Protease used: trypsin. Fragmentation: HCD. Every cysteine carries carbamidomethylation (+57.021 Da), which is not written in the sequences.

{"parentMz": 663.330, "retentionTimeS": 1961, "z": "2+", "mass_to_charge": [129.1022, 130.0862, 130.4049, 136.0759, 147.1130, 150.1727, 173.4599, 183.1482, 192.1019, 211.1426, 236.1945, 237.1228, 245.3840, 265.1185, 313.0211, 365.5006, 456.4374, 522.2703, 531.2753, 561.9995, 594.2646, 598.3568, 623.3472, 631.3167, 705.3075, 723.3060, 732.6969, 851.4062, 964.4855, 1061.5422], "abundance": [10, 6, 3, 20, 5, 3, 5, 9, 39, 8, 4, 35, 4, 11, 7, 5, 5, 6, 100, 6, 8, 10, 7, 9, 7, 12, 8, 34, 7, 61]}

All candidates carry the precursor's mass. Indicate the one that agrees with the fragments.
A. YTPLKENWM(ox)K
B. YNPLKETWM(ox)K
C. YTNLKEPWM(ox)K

Candidate A: YTPLKENWM(ox)K. The b and y ion matches total 8 for A, 1 for B and 4 for C.

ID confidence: 99%
Fragment annotation: 129.1022 [y1-H2O], 130.0862 [y1-NH3], 136.0759 [immonium Y], 147.1130 [y1], 183.1482 [int PL-CO], 211.1426 [int PL], 237.1228 [a2], 265.1185 [b2], 522.2703 [y8-H2O++], 531.2753 [y8++], 594.2646 [y4], 705.3075 [y5-H2O], 723.3060 [y5], 851.4062 [y6], 964.4855 [y7], 1061.5422 [y8]